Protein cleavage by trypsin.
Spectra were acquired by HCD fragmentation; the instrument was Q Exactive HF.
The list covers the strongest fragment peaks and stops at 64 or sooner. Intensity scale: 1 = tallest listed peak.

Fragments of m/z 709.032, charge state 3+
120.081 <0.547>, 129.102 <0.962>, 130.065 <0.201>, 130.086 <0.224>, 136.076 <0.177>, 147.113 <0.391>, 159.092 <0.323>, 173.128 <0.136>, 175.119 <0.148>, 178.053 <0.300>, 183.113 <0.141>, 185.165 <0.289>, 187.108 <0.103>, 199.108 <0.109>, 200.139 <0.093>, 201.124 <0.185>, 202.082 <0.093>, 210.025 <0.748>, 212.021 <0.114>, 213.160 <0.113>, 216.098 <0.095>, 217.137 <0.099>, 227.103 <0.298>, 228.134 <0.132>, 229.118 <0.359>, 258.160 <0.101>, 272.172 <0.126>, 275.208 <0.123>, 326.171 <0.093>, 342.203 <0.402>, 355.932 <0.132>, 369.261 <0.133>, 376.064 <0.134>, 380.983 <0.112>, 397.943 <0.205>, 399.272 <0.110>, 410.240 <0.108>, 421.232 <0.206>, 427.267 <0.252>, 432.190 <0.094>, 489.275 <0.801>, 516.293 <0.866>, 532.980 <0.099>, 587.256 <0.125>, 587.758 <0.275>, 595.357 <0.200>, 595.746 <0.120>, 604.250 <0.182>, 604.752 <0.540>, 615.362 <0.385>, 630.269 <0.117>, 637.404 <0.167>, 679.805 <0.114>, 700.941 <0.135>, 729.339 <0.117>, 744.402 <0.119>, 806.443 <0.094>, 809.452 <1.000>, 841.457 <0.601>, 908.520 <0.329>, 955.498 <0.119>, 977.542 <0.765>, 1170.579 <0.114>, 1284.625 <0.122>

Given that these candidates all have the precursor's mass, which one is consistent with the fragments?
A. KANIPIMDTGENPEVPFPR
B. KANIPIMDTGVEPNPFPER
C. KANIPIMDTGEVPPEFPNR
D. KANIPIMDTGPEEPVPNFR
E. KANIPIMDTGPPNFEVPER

A; KANIPIMDTGENPEVPFPR.

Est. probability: 99%
Marked peaks: imm F = 120.08, y1 = 175.12, b2-NH3 = 183.11, b2 = 200.14, y2 = 272.17, internal-PEV = 326.17, a4 = 399.27, b4-NH3 = 410.24, y7²⁺ = 421.23, b4 = 427.27, y4 = 516.29, y5 = 615.36, b6 = 637.40, y6 = 744.40, y7 = 841.46, y8 = 955.50, b11 = 1170.58, b12 = 1284.63